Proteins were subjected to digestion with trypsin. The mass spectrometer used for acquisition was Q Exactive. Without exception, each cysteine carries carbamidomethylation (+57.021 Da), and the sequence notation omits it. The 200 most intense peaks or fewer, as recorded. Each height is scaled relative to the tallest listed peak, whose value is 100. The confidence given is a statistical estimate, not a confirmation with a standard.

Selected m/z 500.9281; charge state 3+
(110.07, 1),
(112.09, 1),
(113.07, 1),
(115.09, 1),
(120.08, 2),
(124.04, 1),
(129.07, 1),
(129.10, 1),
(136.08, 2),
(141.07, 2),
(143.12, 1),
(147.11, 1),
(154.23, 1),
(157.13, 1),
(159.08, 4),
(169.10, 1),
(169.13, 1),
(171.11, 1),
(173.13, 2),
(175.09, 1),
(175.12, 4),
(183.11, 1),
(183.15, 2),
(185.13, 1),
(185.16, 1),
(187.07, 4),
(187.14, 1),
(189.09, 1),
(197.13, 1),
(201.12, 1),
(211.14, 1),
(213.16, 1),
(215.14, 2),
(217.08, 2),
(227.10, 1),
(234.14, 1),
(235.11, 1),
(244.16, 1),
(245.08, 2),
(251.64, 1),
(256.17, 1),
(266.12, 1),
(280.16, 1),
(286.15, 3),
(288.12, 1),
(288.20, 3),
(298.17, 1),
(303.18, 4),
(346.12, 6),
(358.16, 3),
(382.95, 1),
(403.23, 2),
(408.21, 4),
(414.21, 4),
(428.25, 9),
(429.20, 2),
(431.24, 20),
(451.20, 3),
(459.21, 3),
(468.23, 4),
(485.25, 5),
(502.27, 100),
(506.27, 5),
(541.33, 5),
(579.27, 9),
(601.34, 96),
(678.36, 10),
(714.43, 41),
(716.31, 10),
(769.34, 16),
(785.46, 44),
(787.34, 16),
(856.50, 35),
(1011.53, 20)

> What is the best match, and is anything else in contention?
GETDELAALVAQQR, very strong, 99%

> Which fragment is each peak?
175.12	y1
303.18	y2
431.24	y3
251.64	y4 2+
601.34	y5
714.43	y6
785.46	y7
856.50	y8
187.07	b2
288.12	b3
716.31	b7
787.34	b8
286.15	y2-NH3
414.21	y3-NH3
485.25	y4-NH3
769.34	b8-H2O
159.08	a2
143.12	VA-CO internal
157.13	LA-CO internal
171.11	VA internal
185.13	LA internal
185.16	LV-CO internal
189.09	TD-CO internal
213.16	LV internal
217.08	TD internal
245.08	DE internal
256.17	LAA internal
346.12	ETD internal
358.16	DEL internal
429.20	DELA internal
459.21	TDEL internal
112.09	R-NH3 immonium

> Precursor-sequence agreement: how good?
m/z calculated: 500.9266. Resulting error: +3.0 ppm.

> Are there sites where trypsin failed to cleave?
The peptide contains none.

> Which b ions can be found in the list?
b2, b3, b7 and b8.

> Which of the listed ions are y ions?
y1, y2, y3, y4, y5, y6, y7 and y8.